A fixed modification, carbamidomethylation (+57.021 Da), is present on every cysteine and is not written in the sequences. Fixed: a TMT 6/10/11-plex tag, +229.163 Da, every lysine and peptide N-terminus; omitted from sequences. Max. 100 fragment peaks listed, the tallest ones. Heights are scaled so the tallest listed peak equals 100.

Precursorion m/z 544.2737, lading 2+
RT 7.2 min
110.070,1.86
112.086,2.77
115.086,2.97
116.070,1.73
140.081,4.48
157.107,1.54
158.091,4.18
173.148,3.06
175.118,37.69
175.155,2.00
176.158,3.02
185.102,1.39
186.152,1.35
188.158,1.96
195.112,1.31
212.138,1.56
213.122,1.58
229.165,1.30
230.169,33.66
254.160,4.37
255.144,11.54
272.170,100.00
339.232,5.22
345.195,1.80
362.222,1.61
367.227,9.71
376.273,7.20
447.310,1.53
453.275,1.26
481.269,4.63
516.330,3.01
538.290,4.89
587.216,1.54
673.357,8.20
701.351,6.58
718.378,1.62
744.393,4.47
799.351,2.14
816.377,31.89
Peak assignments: imm(H) 110.070, imm(R-NH3) 112.086, y1-H2O 157.107, y1-NH3 158.091, y1 175.118, intact tag 230.169, y2-H2O 254.160, y2-NH3 255.144, y2 272.170, a1 339.232, b1 367.227, a2 453.275, b2 481.269, b3 538.290, a4 673.357, b4 701.351, b5-NH3 799.351, b5 816.377
Putative IDs:
1) HNGYDPR	99%
Elemental formula: C44[13C]4H71N14[15N]O14
Theoretical neutral mass: 1086.5409 Da
Neutral mass: 1086.533 Da

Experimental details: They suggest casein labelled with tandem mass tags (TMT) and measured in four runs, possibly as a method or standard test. Enzyme: trypsin. Fragment ions were generated by HCD.